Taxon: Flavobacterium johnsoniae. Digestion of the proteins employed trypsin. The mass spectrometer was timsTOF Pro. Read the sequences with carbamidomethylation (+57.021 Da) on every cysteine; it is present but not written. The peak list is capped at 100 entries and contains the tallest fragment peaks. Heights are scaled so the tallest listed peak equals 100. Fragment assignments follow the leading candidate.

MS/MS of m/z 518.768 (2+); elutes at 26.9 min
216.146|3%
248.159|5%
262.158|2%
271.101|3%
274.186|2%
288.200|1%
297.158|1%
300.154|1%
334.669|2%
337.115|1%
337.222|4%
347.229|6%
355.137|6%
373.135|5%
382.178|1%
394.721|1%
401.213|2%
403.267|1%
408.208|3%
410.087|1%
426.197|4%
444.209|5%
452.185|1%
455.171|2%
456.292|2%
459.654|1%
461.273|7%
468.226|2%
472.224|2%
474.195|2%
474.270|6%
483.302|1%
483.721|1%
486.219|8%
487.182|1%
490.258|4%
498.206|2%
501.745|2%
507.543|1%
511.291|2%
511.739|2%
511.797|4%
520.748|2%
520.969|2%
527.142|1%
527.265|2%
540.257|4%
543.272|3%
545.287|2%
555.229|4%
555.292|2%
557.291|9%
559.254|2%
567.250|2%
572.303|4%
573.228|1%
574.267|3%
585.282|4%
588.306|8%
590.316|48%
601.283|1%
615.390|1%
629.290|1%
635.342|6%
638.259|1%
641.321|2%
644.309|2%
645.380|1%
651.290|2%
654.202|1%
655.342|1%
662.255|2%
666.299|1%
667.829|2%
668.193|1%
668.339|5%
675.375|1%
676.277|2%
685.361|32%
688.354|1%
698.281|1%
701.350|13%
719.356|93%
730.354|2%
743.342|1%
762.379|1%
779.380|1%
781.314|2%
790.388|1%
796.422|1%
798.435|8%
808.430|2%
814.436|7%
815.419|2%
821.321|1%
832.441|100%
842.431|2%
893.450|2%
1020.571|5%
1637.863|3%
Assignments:
248.159: y2
347.229: y3
461.273: y4
590.316: y5
719.356: y6
832.441: y7
490.258: y8²⁺
572.303: y5-H2O
701.350: y6-H2O
814.436: y7-H2O
815.419: y7-NH3
408.208: y7-NH3²⁺
373.135: internal EEN
444.209: internal ENVT
486.219: internal LEEN
Top candidate: GFLEENVTK [secure]
Modifications: none | Chemical formula: C46H73N11O16 | Precursor neutral mass: 1035.521 Da